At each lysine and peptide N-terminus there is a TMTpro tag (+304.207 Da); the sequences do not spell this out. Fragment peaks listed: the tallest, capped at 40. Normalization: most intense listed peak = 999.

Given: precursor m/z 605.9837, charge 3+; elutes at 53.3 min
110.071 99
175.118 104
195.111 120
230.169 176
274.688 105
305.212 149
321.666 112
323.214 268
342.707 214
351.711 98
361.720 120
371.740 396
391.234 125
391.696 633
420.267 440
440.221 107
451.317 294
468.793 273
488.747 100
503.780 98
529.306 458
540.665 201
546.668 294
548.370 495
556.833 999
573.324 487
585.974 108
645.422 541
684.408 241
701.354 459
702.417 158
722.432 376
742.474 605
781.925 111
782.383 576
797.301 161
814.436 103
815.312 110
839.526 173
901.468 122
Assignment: RT[Phospho]AS[Phospho]PPPPPK, 98%
Calculated mass: 1814.9342 Da
Explained intensity: 54%
Bond coverage: 7 of 9
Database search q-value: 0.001
Residues whose order the peaks leave open: R1-T2, A3-S4
Peaks accounted for:
b4-H3PO4^2	391.70
y4	742.47
b4-H3PO4	782.38
y3	645.42
y2	548.37
parent-H3PO4^3	573.32
y5^2	420.27
y4^2	371.74
y1	451.32
y6^2	468.79
y3^2	323.21
y5	839.53
tag ion	305.21
int(PP)	195.11
b2^2	321.67
b5-H3PO4^2	440.22
y2^2	274.69
b6-H3PO4^2	488.75

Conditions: Conditions of this sample: fraction: 5. Proteins were digested with trypsin. The data were collected using HCD fragmentation.